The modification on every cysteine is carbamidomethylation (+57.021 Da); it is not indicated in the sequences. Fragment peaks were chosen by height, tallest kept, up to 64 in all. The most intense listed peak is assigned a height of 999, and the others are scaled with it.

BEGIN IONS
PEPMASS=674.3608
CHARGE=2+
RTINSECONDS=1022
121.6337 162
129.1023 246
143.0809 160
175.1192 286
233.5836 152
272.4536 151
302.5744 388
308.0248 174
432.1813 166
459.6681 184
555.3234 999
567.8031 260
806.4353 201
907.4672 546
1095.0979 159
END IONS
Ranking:
* AAAGGLTGGHPPSVR (90%)
Theoretical neutral mass: 1346.7055 Da
Backbone bonds with an ion: 6 of 14
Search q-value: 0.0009
Source protein: Uncharacterized protein (ASPBRDRAFT_207452, A0A1L9UKI8)
Protein positions: 2-16
Organism: Aspergillus brasiliensis
Observed mass: 1346.707 Da
Order not shown by the fragments: G4-L6, G8-H10, P11-V14
Peak annotations: 143.0809 -> b2; 175.1192 -> y1; 555.3234 -> y5; 567.8031 -> y12^2; 806.4353 -> y8; 907.4672 -> y9

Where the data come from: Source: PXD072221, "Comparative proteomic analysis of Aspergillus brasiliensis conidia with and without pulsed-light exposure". Derived from Aspergillus brasiliensis CBS 101740. Experimental condition: strain: CBS 101740; material: conidia; treatment: pulsed light; dose: 1.24 J/cm2. Protein cleavage by trypsin. The mass spectrometer used for acquisition was Q Exactive HF.